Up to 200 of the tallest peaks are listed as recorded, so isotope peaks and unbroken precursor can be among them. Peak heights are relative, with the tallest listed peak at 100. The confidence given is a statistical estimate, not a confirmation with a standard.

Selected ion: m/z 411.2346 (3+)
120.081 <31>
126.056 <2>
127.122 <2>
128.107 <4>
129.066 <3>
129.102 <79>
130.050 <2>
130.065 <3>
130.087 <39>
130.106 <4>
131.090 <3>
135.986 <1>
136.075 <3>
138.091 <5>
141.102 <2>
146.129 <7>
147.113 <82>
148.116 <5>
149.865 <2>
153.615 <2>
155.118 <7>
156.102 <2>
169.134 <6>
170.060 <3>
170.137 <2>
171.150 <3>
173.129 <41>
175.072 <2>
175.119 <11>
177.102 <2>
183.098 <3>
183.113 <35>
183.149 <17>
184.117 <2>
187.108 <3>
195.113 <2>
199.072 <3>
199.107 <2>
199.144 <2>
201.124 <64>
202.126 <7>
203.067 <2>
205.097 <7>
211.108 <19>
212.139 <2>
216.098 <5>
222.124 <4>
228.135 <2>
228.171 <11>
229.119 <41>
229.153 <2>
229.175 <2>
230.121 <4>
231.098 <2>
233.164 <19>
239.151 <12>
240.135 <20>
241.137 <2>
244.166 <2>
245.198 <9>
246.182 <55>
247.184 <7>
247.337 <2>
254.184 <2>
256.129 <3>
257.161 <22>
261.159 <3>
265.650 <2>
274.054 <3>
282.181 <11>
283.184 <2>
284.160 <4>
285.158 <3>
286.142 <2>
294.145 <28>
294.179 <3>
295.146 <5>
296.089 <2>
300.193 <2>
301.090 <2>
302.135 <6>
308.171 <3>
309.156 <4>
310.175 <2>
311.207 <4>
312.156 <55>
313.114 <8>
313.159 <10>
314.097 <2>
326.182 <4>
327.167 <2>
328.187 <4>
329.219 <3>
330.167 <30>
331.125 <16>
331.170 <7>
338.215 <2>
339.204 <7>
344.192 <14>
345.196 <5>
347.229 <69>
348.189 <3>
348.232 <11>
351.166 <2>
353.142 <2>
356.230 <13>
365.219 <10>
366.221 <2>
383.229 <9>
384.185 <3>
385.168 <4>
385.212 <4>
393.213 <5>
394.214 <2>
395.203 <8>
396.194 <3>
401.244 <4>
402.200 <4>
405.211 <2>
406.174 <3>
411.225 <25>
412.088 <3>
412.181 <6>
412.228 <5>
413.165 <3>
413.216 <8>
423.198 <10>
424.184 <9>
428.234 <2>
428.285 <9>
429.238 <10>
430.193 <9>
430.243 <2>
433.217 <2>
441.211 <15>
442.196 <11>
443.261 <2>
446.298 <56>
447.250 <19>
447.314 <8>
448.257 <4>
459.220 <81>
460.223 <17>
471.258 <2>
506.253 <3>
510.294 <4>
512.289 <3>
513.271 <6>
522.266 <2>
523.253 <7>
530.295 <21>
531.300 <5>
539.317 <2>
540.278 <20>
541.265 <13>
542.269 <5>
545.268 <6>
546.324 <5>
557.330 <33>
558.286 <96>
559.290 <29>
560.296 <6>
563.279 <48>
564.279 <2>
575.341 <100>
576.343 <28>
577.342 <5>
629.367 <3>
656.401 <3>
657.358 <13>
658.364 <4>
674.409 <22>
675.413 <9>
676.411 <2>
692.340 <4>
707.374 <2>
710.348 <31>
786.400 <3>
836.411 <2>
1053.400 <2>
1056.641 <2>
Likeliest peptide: KQSDVVEVTVK
ID confidence: confident
Calculated mass: 1230.6820 Da | Matched intensity: 72% | Neutral mass: 1230.682 Da
Assignments: 120.08 b_2-H2O++ | 129.10 y_1-H2O+ | 130.09 y_1-NH3+ | 131.09 y_1-NH3+ M+1 | 147.11 y_1+ | 148.12 y_1+ M+1 | 171.15 internal VV-CO | 173.13 internal VT-CO | 175.07 internal SD-CO | 183.11 internal VT-H2O | 184.12 internal VT-H2O M+1 | 199.14 internal VV | 201.12 internal VT | 202.13 internal VT M+1 | 203.07 internal SD | 211.11 internal VE-H2O | 216.10 internal QS | 228.17 y_2-H2O+ | 229.12 internal VE | 229.15 y_2-NH3+ | 229.18 y_2-H2O+ M+1 | 230.12 internal VE M+1 | 239.15 b_2-H2O+ | 240.14 b_2-NH3+ | 241.14 b_2-NH3+ M+1 | 246.18 y_2+ | 247.18 y_2+ M+1 | 257.16 b_2+ | 282.18 internal VTV-H2O | 283.18 internal VTV-H2O M+1 | 300.19 internal VTV | 302.14 internal SDV | 310.18 internal VVE-H2O | 312.16 internal EVT-H2O | 313.11 internal QSD-H2O | 313.16 internal EVT-H2O M+1 | 326.18 b_3-H2O+ | 327.17 b_3-NH3+ | 328.19 internal VVE | 329.22 y_3-H2O+ | 330.17 internal EVT | 331.13 internal QSD | 331.17 internal EVT M+1 | 344.19 b_3+ | 345.20 b_3+ M+1 | 347.23 y_3+ | 348.23 y_3+ M+1 | 428.29 y_4-H2O+ | 430.19 internal QSDV | 441.21 b_4-H2O+ | 442.20 b_4-NH3+ | 446.30 y_4+ | 459.22 b_4+ | 460.22 b_4+ M+1 | 530.30 a_5+ | 531.30 a_5+ M+1 | 540.28 b_5-H2O+ | 541.27 b_5-NH3+ | 542.27 b_5-NH3+ M+1 | 557.33 y_5-H2O+ | 558.29 b_5+ | 559.29 b_5+ M+1 | 560.30 b_5+ M+2 | 575.34 y_5+ | 576.34 y_5+ M+1 | 577.34 y_5+ M+2 | 629.37 a_6+ | 656.40 y_6-H2O+ | 657.36 b_6+ | 658.36 b_6+ M+1 | 674.41 y_6+ | 675.41 y_6+ M+1 | 676.41 y_6+ M+2 | 786.40 b_7+

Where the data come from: Cell pellets lysed by bead beating in TEAB/NaDOC/B-PER, TCA precipitation, reduction, alkylation, trypsin digestion, HLB SPE; nanoLC C18 (EASY-nLC 1200) with Q Exactive Plus Orbitrap, DDA top 10, label-free quantification. The sample: organism: Clostridium kluyveri-dominated enrichment culture; material: cell pellet; medium: mineral medium. For digestion, trypsin was used. Fragmentation = HCD.